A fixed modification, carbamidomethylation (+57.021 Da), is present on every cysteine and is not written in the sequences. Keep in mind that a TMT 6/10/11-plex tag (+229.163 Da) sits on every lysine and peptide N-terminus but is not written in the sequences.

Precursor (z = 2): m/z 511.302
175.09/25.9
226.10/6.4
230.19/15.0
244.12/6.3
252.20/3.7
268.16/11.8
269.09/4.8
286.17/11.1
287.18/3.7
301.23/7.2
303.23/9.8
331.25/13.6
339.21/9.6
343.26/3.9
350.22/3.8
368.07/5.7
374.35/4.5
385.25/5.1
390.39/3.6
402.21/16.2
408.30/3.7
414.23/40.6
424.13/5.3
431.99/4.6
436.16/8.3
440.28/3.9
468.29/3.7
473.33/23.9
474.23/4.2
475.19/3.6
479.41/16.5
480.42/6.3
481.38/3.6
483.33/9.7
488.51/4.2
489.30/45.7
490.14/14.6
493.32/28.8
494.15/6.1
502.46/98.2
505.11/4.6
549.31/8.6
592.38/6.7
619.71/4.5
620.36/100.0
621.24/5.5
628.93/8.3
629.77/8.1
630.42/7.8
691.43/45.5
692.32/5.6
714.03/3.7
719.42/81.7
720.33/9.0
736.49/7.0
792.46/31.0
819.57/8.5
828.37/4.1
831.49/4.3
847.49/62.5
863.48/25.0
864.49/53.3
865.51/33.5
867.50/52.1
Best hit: TAAFVQR [favoured]; TAFLGQR [outside chance]
More than one sequence is compatible with the scan.
Peak annotations under the best match:
y1 175.09
y4 549.31
y5 620.36
y6 691.43
b1 331.25
b3 473.33
b5 719.42
b6 847.49
y2-NH3 286.17
a2 374.35
a4 592.38
y2 or a1 303.23
y3 or b2 402.21
prec-H2O 2+ 502.46
b3 13C 474.23
y5 13C 621.24
y6 13C 692.32
b5 13C 720.33

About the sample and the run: The sample comes from Homo sapiens. Sample details: fraction: 2. Proteolysis was carried out with trypsin. Recorded with CID fragmentation (instrument: Orbitrap Fusion Lumos). Fragment masses are of low resolution, good to about 0.5 m/z.